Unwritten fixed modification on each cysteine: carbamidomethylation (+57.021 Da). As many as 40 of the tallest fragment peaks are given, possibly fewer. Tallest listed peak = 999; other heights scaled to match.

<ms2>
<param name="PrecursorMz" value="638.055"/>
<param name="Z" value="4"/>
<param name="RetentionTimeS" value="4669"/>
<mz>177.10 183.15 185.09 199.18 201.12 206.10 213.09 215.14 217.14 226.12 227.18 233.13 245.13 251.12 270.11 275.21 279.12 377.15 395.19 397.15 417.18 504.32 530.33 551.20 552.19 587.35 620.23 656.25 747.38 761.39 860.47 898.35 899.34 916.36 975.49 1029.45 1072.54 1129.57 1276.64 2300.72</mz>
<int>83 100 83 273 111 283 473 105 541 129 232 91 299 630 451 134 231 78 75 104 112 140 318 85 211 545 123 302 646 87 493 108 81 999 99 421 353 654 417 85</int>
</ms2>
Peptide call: QMHGDSPYLIMFGPDICGPGTKK - firm, 99%
PTMs: only the fixed ones
Elemental formula: C112H173N29O33S3
Theoretical neutral mass: 2548.1913 Da
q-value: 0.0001
Measured neutral mass: 2548.191 Da
Peak labels: 916.36 (b8+), 1129.57 (y11+), 747.38 (y7+), 251.12 (internal-MF-CO), 587.35 (y6+), 217.14 (internal-IM-CO), 860.47 (y8+), 213.09 (internal-PD), 270.11 (internal-GPD), 1029.45 (b9+), 1276.64 (y12+), 1072.54 (y10+), 530.33 (y5+), 656.25 (b6+), 245.13 (internal-IM), 199.18 (internal-LI-CO), 227.18 (internal-LI), 279.12 (internal-MF), 552.19 (b5-NH3+), 275.21 (y2+), 417.18 (internal-FGPD), 898.35 (b8-H2O+), 397.15 (internal-HGDS), 975.49 (y9+), 551.20 (b5-H2O+), 185.09 (internal-SP), 899.34 (b8-NH3+), 377.15 (b7++)

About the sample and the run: Enzymatic digestion was performed using trypsin. Recorded on Q Exactive.